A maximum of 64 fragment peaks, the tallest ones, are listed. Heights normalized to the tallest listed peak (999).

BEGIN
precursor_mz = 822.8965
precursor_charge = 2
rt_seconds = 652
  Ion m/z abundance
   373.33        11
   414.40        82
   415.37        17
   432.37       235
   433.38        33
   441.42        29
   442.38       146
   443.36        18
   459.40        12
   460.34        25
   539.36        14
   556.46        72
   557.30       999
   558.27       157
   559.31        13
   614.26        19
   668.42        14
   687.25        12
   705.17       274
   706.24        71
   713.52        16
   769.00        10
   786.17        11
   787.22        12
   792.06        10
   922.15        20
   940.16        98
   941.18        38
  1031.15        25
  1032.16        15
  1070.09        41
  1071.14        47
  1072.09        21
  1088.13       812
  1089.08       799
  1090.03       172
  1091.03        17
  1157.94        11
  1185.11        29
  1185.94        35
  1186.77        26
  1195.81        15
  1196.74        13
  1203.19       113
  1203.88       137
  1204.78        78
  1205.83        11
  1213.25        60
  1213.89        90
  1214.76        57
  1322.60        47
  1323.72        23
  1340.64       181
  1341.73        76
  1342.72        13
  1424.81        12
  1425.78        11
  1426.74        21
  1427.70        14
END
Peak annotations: 432.37: y4 | 705.17: y7 | 1088.13: y11 | 1203.19: y12 | 442.38: b1 | 557.30: b2 | 940.16: b6 | 1213.25: b9 | 414.40: a1 or y4-H2O | 433.38: y4 13C | 443.36: b1 13C | 558.27: b2 13C | 706.24: y7 13C | 941.18: b6 13C
Best match: (itraq8)-HN(deam)GPNDASDGTVR
Confidence: more likely than not
Observed mass: 1643.778 Da

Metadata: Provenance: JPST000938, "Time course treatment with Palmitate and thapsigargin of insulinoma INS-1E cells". Species of origin: Rattus rattus. Experimental condition: material: INS-1E insulinoma cells; strain: INS-1E. Digestion of the proteins employed trypsin. Peptides were fragmented with CID and the spectra were recorded on LTQ Orbitrap Velos. Low-resolution MS/MS; allow 0.5 m/z on fragment masses.